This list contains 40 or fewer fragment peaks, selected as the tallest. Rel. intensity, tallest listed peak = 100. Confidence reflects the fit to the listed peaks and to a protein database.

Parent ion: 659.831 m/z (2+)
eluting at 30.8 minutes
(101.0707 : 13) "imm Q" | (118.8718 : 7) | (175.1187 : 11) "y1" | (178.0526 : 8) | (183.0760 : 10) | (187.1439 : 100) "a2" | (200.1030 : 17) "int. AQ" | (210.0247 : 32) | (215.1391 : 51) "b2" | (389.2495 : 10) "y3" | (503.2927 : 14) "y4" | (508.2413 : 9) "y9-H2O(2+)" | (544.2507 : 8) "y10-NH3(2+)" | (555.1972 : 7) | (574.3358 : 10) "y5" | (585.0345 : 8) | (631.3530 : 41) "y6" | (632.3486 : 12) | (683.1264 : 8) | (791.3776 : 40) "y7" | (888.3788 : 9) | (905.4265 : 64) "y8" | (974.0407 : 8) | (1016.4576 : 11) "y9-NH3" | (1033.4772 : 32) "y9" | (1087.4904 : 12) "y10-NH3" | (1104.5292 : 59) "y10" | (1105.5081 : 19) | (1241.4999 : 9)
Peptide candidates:
- TLAQNC(+57.02)GANTIR - 99%
Modifications: carbamidomethylation on C6 | Elemental formula: C52H91N19O19S

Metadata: Proteolysis: trypsin. Mass spectrometer Q Exactive, fragmentation HCD.